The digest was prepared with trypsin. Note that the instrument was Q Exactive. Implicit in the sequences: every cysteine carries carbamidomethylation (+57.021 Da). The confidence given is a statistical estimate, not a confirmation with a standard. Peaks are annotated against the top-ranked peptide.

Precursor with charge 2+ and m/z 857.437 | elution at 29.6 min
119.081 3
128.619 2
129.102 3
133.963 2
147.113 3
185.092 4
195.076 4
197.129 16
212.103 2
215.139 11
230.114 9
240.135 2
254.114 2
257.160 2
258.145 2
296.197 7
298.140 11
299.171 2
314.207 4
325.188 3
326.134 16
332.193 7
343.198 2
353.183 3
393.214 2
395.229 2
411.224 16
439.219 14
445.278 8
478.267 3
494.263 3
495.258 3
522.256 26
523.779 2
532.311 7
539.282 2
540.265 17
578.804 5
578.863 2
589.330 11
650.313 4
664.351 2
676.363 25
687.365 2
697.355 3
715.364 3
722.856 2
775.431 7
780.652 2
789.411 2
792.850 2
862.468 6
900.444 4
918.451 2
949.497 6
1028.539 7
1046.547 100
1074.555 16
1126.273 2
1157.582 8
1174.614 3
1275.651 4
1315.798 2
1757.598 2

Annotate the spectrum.
147.113 is y1; 332.193 is y3; 445.278 is y4; 532.311 is y5; 589.330 is y6; 676.363 is y7; 775.431 is y8; 862.468 is y9; 949.497 is y10; 1046.547 is y11; 523.779 is y11++; 1174.614 is y12; 1275.651 is y13; 326.134 is b3; 439.219 is b4; 540.265 is b5; 129.102 is y1-H2O; 257.160 is y2-H2O; 258.145 is y2-NH3; 1028.539 is y11-H2O; 1157.582 is y12-NH3; 578.804 is y12-H2O++; 522.256 is b5-H2O; 650.313 is b6-H2O; 298.140 is a3; 411.224 is a4; 185.092 is int PS; 197.129 is int LT-H2O; 212.103 is int TQ-H2O; 215.139 is int LT; 230.114 is int TQ; 296.197 is int VLT-H2O; 299.171 is int LGQ; 314.207 is int VLT; 325.188 is int LTQ-H2O; 343.198 is int LTQ

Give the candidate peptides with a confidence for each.
(-17.03)-QDVLTQPSSVSGSLGQK
Estimated probability: 99%
Other contenders: nothing close

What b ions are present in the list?
b3, b4 and b5.

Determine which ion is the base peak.
The annotation at m/z 1046.547 is y11, which stands for the last 11 residues (PSSVSGSLGQK), charge 1+.

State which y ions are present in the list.
y1, y3, y4, y5, y6, y7, y8, y9, y10, y11, y12 and y13.